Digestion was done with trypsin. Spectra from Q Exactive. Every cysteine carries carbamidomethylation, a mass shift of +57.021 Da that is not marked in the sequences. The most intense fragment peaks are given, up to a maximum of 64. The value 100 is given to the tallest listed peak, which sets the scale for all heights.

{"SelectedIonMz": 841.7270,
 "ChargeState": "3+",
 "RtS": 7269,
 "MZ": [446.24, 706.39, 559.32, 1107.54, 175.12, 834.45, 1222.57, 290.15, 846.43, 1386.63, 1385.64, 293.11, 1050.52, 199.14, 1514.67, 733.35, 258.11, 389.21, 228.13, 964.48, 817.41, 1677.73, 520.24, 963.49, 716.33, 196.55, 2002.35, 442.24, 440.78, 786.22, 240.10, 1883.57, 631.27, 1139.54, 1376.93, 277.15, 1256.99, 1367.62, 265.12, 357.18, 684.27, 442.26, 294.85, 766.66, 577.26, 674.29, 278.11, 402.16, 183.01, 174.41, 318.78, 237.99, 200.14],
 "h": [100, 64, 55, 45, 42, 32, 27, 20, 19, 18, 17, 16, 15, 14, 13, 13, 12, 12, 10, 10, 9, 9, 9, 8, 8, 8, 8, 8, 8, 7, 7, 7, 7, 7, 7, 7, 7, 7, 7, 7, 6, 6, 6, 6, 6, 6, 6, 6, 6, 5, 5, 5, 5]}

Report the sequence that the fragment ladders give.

From precursor m/z 841.7270 and charge 3+, the neutral mass comes to 2522.159 Da.

y series, read from the C-terminus, beginning at water plus a proton (19.018):
y1 175.12: +156.10 = R
y2 290.15: +115.03 = D
y3 389.21: +99.06 = V
y4 446.24: +57.03 = G
y5 559.32: +113.08 = L/I
y6 706.39: +147.07 = F
y7 834.45: +128.06 = Q
y8 963.49: +129.04 = E
y9 1050.52: +87.03 = S
y10 1107.54: +57.02 = G
y11 1222.57: +115.03 = D
y12 1385.64: +163.07 = Y
y13 1514.67: +129.03 = E
y14 1677.73: +163.06 = Y
Step from the last y ion to MH+: 845.44 = a gap of unknown composition

b-ion ladder, read starting at the N-terminus, from a single proton (1.007):
b2 199.14: +198.13 = possibly V + V
b ion 733.35: +534.21 = a gap of unknown composition
b ion 846.43: +113.08 = L/I

That gives [198.13 Da][534.21 Da]LYEYDGSEQFLGVDR; these steps do not settle the rest. Any L could be I.

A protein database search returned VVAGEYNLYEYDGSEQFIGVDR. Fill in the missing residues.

- VV: calculated 198.137, observed 198.13
- AGEYN: calculated 534.207, observed 534.21
Total: 2522.160 Da calculated, 2522.159 Da from the precursor.

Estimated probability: 99%
Marked peaks:
m/z 175.12: y1
m/z 199.14: b2
m/z 200.14: int(NL-CO)
m/z 228.13: int(NL)
m/z 240.10: int(EQ-H2O)
m/z 258.11: int(EQ)
m/z 265.12: int(EY-CO)
m/z 277.15: int(LY)
m/z 278.11: int(YN)
m/z 290.15: y2
m/z 293.11: int(EY)
m/z 357.18: int(VAGE)
m/z 389.21: y3
m/z 402.16: int(GSEQ)
m/z 446.24: y4
m/z 520.24: int(EYNL)
m/z 559.32: y5
m/z 706.39: y6
m/z 716.33: b7-NH3
m/z 733.35: b7
m/z 817.41: y7-NH3
m/z 834.45: y7
m/z 846.43: b8
m/z 963.49: y8
m/z 964.48: y8 13C
m/z 1050.52: y9
m/z 1107.54: y10
m/z 1222.57: y11
m/z 1367.62: y12-H2O
m/z 1385.64: y12
m/z 1386.63: y12 13C
m/z 1514.67: y13
m/z 1677.73: y14